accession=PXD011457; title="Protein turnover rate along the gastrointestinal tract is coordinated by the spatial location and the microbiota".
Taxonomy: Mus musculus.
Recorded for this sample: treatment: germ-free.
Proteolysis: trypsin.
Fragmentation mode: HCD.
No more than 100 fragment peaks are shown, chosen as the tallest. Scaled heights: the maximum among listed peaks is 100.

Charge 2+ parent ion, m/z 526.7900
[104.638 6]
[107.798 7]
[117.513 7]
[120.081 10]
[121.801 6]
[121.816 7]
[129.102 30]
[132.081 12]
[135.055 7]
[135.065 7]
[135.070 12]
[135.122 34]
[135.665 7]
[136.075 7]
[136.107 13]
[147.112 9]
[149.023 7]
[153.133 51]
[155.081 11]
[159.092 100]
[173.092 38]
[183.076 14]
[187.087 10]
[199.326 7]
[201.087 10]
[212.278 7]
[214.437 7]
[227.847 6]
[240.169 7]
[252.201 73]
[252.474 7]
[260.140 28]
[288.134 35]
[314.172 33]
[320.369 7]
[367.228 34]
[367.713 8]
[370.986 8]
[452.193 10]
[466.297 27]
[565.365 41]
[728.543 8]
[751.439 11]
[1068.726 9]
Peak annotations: [(135.122, "y1-H2O"), (136.107, "y1-NH3"), (153.133, "y1"), (159.092, "Imm-W"), (173.092, "a2"), (183.076, "b2-H2O"), (201.087, "b2"), (252.201, "y2"), (260.140, "internal-TW-CO"), (288.134, "internal-TW"), (314.172, "internal-VVD"), (367.228, "y3"), (367.713, "y6-NH3 2+"), (466.297, "y4"), (565.365, "y5"), (751.439, "y6")]
Best match: EATWVVDVK(+6)
Est. probability: 99%
Formula: C42[13C]6H75N11O15
Mass error: +0.9 ppm
Explained intensity: 69%
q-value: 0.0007
Taxon: Mus musculus